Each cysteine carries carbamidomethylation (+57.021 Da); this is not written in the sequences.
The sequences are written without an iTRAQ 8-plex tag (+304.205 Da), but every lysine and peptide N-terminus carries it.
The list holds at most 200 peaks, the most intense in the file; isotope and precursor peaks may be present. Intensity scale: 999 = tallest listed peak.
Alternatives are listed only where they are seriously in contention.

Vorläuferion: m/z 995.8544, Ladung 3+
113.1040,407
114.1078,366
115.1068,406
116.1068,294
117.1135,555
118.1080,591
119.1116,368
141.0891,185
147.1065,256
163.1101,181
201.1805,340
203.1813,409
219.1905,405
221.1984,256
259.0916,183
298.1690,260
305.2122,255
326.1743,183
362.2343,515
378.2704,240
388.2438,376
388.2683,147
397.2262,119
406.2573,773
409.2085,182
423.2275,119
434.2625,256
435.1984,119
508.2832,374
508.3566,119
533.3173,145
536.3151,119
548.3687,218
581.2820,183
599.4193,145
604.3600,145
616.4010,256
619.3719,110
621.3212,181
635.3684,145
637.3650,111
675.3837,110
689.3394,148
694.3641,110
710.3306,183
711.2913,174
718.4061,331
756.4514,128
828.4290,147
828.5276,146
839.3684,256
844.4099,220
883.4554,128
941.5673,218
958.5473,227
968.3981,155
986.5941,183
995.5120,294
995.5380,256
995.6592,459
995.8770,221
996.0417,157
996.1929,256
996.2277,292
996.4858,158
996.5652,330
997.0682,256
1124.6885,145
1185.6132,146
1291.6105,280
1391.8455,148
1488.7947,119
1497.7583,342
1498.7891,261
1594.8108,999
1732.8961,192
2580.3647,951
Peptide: TPLPDIVTIHPPKEEEEYNR
Reliability: 90%
Formula: C120[13C]14H213N33[15N]2O41
Calculated monoisotopic mass: 2984.6069 Da
Explained intensity: 43%
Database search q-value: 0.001
Observed mass: 2984.541 Da
Residues whose order the peaks leave open: P2-L3, P4-I6, V7-H10, P12-K13, E17-R20
Peak labels: y4 at 581.2820 | y6 at 839.3684 | y7 at 968.3981 | y9 at 1497.7583 | y10 at 1594.8108 | y17++ at 1185.6132 | y19 at 2580.3647 | b1 at 406.2573 | b3 at 616.4010 | b6 at 941.5673 | b10 at 1391.8455 | y3-NH3 at 435.1984 | a1 at 378.2704 | p+++ at 995.8770 | int LPD at 326.1743 | int PLPD at 423.2275 | int PLPDI at 536.3151 | whole tag at 305.2122 | tag reporter at 113.1040 | tag reporter at 114.1078 | tag reporter at 115.1068 | tag reporter at 116.1068 | tag reporter at 117.1135 | tag reporter at 118.1080 | tag reporter at 119.1116

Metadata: The sample originates from Arachis hypogaea. Recorded for this sample: run type: fraction series; material: shell; extract: high-pH reversed-phase peptide fraction; itraq channels: mixed treatment conditions. Proteolytic enzyme: trypsin. Source instrument: TripleTOF 5600.